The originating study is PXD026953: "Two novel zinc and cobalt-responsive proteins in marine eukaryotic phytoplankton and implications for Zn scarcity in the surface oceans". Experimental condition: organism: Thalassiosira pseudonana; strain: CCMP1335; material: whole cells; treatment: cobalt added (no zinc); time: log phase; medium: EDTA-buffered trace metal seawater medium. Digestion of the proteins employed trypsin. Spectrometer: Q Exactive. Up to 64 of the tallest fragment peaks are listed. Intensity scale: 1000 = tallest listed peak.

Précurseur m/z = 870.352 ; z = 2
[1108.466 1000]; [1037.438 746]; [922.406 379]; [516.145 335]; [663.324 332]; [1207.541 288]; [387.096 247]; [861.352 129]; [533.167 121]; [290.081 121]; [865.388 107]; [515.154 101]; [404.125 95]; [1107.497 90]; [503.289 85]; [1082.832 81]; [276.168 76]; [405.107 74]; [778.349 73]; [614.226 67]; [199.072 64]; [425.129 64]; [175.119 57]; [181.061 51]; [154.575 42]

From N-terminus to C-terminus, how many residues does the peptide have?
A total of 16 residues.

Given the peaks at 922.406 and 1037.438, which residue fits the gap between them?
Delta = 115.032; match: aspartate (D) (residue mass 115.027).

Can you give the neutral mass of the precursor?
It is 1738.689 Da, since (m/z − 1.00728) × 2 gives that value.

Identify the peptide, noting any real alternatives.
QDC[+57.0215]EVADGSDC[+57.0215]GGITR - 0.99

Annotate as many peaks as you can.
175.12 [y1], 276.17 [y2], 290.08 [int C[+57.0215]E], 387.10 [b3-17], 404.13 [b3], 405.11 [int DC[+57.0215]E], 503.29 [y5], 515.15 [b4-18], 516.15 [b4-17], 533.17 [b4], 614.23 [b5-18], 663.32 [y6], 778.35 [y7], 861.35 [p-18^2+], 865.39 [y8], 922.41 [y9], 1037.44 [y10], 1108.47 [y11], 1207.54 [y12]